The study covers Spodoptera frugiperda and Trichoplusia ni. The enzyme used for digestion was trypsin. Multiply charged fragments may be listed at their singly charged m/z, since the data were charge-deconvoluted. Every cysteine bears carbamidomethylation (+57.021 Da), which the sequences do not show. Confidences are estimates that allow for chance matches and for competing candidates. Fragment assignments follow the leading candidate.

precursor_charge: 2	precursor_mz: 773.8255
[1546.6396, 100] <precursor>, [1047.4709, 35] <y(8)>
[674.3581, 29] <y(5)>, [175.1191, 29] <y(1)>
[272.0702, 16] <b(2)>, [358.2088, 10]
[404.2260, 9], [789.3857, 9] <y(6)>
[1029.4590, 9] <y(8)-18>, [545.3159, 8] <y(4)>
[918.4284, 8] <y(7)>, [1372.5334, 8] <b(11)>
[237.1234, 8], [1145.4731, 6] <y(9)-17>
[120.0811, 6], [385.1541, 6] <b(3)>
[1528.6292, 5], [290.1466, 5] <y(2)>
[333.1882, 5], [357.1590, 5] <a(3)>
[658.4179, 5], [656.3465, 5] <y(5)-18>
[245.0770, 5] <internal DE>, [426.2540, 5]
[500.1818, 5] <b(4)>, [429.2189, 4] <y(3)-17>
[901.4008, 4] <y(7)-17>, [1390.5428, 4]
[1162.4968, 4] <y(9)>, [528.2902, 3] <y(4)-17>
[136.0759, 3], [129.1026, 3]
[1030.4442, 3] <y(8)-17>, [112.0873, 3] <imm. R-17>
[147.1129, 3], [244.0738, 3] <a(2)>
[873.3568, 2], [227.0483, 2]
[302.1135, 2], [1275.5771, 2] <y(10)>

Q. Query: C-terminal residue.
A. The residue is arginine (R).

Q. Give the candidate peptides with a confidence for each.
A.
  CQ(-nh3)LDEEDEVRDR - 90%

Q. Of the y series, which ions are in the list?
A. y1, y2, y4, y5, y6, y7, y8, y9 and y10.